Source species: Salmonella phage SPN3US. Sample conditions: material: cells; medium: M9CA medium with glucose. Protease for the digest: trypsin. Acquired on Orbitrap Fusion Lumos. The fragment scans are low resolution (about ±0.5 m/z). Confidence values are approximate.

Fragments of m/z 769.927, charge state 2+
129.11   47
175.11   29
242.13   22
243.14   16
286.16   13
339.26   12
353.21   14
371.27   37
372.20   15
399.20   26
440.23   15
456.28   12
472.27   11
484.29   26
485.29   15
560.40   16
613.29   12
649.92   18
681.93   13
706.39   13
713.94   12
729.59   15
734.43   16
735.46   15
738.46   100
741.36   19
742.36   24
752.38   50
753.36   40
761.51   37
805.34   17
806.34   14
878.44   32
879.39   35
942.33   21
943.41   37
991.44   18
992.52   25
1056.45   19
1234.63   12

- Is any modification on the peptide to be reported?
  Yes. The peptide carries the following: oxidation on M9.

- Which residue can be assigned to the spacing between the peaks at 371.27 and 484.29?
  It works out to 113.02, which fits leucine or isoleucine (L/I) (residue mass 113.08).

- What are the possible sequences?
  - LKEIIHQQM[Oxidation]GGLR (near certain)

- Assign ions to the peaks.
  175.11: y1; 242.13: b2; 339.26: y6^2; 353.21: b3-H2O; 371.27: b3; 456.28: a4; 484.29: b4; 706.39: a6; 734.43: b6; 805.34: y7; 942.33: y8; 1234.63: b11-NH3

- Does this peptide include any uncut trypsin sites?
  Count: 1. Location: after K2.

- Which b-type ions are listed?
  b2, b3, b4 and b6.

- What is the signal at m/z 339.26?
  m/z 339.26 is labelled y6^2, which refers to the last 6 residues (QMGGLR), charge 2+.

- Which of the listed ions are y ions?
  y1, y6, y7 and y8.